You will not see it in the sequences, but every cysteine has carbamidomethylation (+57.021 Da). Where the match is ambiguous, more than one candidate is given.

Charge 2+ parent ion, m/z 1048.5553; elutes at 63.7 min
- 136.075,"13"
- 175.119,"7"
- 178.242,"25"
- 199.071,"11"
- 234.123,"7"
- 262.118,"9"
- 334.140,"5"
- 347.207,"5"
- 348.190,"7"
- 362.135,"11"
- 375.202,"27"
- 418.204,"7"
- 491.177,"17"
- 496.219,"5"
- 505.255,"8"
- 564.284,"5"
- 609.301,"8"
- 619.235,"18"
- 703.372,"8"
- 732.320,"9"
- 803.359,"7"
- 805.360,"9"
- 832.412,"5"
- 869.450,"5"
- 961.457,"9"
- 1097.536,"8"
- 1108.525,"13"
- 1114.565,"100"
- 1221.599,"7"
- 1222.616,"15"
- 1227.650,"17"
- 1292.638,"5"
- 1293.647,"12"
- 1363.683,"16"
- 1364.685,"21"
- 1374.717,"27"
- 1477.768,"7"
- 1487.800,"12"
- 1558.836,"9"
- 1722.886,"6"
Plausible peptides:
#1 NFLYALFIPLVGQDVCAR | 99%
Modified residues: only the fixed ones
Molecular formula: C98H150N24O25S
Error: +1.7 ppm
Explained intensity: 53%
Cleavages seen: 10 of 17
Protein match: DNA ligase (ligA, A0A2M8TLD2)
Location: 492-509
Order taken from the database: N1-F2, P9-V11, G12-D14, V15-A17
Identified fragments:
- 136.075,"13" immonium Y
- 175.119,"7" y1
- 178.242,"25" unassigned
- 199.071,"11" unassigned
- 234.123,"7" a2
- 262.118,"9" b2
- 334.140,"5" unassigned
- 347.207,"5" a3
- 348.190,"7" int. LYA
- 362.135,"11" unassigned
- 375.202,"27" b3
- 418.204,"7" unassigned
- 491.177,"17" unassigned
- 496.219,"5" unassigned
- 505.255,"8" y4
- 564.284,"5" unassigned
- 609.301,"8" b5
- 619.235,"18" unassigned
- 703.372,"8" unassigned
- 732.320,"9" unassigned
- 803.359,"7" unassigned
- 805.360,"9" y7
- 832.412,"5" unassigned
- 869.450,"5" b7
- 961.457,"9" unassigned
- 1097.536,"8" y10-NH3
- 1108.525,"13" unassigned
- 1114.565,"100" y10
- 1221.599,"7" unassigned
- 1222.616,"15" unassigned
- 1227.650,"17" y11
- 1292.638,"5" unassigned
- 1293.647,"12" unassigned
- 1363.683,"16" unassigned
- 1364.685,"21" unassigned
- 1374.717,"27" y12
- 1477.768,"7" unassigned
- 1487.800,"12" y13
- 1558.836,"9" y14
- 1722.886,"6" unassigned

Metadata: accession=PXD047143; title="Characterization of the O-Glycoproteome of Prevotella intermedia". The analysed material came from Prevotella intermedia ATCC 25611 = DSM 20706. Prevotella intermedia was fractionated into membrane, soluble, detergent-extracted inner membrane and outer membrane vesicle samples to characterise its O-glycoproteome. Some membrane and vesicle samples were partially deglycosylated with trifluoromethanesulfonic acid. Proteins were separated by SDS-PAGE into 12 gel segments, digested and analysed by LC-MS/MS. Digest: trypsin. The instrument in this experiment was Orbitrap Fusion Lumos; ions were fragmented by HCD.